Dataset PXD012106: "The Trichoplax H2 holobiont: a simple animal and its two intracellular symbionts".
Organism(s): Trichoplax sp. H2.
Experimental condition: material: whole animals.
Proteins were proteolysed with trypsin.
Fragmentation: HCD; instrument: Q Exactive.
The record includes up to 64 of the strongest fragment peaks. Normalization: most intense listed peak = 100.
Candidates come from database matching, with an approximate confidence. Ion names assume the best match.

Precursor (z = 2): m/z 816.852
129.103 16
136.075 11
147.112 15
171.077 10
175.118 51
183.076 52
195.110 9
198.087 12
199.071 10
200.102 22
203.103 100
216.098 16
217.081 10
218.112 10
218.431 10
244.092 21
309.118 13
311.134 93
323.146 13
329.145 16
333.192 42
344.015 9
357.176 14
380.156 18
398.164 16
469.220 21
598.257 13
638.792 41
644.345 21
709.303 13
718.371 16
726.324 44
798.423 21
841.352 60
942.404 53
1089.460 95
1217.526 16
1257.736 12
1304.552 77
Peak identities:
  136.075 Y immonium
  175.118 y1
  183.076 b2-H2O
  198.087 internal QS-H2O
  199.071 internal TD-H2O
  200.102 internal AQ
  216.098 internal QS
  217.081 internal TD
  244.092 internal DQ
  311.134 b3-H2O
  329.145 b3
  398.164 b4-H2O
  469.220 y3
  598.257 y4
  709.303 y5-NH3
  726.324 y5
  841.352 y6
  942.404 y7
  1089.460 y8
  1217.526 y9
  1304.552 y10
Rank 1: EAQSQFTDQEMYR
Confidence: secure, 99%
Next best: none in contention
Theoretical neutral mass: 1631.6886 Da | Source protein: Galactokinase (TRIADDRAFT_53667, B3RPU6) | Precursor neutral mass: 1631.689 Da | Stretches of unproven order: E1-Q3, M11-Y12